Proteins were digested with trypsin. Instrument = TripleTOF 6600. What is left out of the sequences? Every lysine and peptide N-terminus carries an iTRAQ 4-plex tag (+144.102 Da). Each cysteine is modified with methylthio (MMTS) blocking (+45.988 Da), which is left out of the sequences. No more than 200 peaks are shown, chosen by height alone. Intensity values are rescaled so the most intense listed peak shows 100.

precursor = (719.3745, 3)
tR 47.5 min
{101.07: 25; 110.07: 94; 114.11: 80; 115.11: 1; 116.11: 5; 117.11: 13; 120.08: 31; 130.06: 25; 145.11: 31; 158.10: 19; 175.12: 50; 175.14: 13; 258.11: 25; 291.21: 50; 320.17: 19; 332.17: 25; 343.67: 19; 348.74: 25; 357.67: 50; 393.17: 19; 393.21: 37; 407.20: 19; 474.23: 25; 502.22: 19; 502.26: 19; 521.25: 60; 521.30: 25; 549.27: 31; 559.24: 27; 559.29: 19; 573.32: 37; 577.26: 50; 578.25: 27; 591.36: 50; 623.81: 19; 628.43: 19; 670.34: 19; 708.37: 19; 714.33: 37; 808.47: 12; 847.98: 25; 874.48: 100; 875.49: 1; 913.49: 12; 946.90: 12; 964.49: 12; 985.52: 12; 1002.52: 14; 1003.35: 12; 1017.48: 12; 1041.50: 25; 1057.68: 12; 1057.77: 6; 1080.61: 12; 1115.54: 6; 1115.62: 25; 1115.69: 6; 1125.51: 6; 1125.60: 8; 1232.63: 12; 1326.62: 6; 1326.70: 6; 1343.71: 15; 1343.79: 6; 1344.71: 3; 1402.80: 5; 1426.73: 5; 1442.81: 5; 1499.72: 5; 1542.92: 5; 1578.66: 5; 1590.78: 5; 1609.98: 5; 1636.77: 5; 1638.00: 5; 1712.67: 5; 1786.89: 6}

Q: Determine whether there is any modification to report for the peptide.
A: No.

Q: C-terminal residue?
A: R, arginine.

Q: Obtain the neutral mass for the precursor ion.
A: 2155.102 Da, where the mass equals 3 times (m/z − 1.00728).

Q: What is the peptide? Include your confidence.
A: VCPSHVLDIQPGEAFVVR
Confidence in the match: high
Also possible: none close

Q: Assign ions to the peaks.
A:
101.07 → immonium Q
114.11 → reporter
115.11 → reporter
116.11 → reporter
117.11 → reporter
120.08 → immonium F
145.11 → tag ion
175.12 → y1
258.11 → GEA internal
357.67 → b5^2
393.17 → b2
407.20 → b6^2
521.25 → b8^2
549.27 → a4
577.26 → b4
591.36 → y5
714.33 → b5
874.48 → y8
875.49 → y8 13C
985.52 → y9-NH3
1041.50 → b8
1115.62 → y10
1326.70 → y12-NH3
1343.71 → y12
1344.71 → y12 13C
1442.81 → y13
1636.77 → b14